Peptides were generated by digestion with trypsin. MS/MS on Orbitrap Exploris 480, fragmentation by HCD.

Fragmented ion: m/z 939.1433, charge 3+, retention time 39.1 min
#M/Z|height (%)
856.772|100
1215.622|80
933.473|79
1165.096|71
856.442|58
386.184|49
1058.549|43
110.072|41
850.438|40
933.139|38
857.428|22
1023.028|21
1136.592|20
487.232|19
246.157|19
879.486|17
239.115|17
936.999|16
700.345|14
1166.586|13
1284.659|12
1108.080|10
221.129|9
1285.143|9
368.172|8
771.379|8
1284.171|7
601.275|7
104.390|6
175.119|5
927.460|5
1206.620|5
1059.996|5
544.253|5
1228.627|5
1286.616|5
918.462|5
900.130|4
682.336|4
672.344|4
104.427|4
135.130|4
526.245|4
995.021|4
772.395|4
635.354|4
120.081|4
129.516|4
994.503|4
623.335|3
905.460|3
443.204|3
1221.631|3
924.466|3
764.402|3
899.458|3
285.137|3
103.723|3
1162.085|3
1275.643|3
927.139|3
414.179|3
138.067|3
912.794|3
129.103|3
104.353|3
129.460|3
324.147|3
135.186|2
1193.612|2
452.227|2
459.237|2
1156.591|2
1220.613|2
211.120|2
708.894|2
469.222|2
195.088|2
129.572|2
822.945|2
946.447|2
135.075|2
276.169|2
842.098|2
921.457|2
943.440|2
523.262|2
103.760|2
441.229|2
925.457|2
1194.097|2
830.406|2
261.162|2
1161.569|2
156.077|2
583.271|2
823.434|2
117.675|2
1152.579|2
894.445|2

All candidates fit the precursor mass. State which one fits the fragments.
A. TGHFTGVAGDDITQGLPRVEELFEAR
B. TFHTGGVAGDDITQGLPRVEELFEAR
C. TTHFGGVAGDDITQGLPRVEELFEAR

TFHTGGVAGDDITQGLPRVEELFEAR, option B. Counting the matched b and y ions gives 19 for A, 22 for B and 20 for C.

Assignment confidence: 99%
Labelled peaks: y1 at 175.119, y2 at 246.157, y5 at 635.354, y6 at 764.402, y10(2+) at 623.335, y14(2+) at 822.945, y15(2+) at 879.486, y16(2+) at 936.999, y17(2+) at 994.503, y18(2+) at 1023.028, y19(2+) at 1058.549, y20(2+) at 1108.080, y21(2+) at 1136.592, y22(2+) at 1165.096, y23(2+) at 1215.622, y24(3+) at 856.442, y25(3+) at 905.460, b3 at 386.184, b4 at 487.232, b5 at 544.253, b6 at 601.275, b7 at 700.345, b8 at 771.379, b10 at 943.440, y10-NH3 at 1228.627, y22-NH3(2+) at 1156.591, y23-H2O(2+) at 1206.620, y24-NH3(2+) at 1275.643, b3-H2O at 368.172, b4-H2O at 469.222, b5-H2O at 526.245, b6-H2O at 583.271, b7-H2O at 682.336, a2 at 221.129, a4 at 459.237, precursor-H2O(3+) at 933.139, precursor-NH3(3+) at 933.473, HT-CO internal at 211.120, HT internal at 239.115, LF internal at 261.162, FH internal at 285.137, FHTG internal at 443.204, immonium H at 110.072, immonium F at 120.081, y24(3+) M+1 at 856.772